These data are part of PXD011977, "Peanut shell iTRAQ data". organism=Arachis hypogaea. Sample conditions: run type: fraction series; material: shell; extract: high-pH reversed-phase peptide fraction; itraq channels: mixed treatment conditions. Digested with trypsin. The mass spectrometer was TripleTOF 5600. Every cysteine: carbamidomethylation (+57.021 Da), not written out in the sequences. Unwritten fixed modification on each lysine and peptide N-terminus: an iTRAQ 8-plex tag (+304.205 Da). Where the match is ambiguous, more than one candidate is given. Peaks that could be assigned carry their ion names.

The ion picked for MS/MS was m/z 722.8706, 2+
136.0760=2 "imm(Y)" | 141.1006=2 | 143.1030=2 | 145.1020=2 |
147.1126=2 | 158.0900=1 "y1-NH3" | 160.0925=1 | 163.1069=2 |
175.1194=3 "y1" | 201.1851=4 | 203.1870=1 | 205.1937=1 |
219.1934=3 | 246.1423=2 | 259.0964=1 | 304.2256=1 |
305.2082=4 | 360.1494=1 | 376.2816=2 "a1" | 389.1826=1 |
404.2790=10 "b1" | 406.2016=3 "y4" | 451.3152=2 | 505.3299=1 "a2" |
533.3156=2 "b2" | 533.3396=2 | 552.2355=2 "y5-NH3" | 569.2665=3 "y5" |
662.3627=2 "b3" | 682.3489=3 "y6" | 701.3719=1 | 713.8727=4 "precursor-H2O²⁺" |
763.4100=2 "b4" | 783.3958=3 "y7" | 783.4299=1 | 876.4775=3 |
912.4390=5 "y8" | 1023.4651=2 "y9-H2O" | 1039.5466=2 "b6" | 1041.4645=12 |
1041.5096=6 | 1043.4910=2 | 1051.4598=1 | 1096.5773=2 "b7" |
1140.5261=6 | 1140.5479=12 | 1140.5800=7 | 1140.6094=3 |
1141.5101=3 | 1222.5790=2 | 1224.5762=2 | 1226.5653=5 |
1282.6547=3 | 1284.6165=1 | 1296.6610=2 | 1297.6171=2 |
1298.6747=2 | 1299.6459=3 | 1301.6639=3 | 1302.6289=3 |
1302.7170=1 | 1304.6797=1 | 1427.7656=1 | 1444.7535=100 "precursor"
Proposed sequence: VEETLYGSSR - 0.99
PTMs: only the fixed ones | Matched intensity: 56% | Cleavages seen: 8 of 9 | Measured neutral mass: 1443.727 Da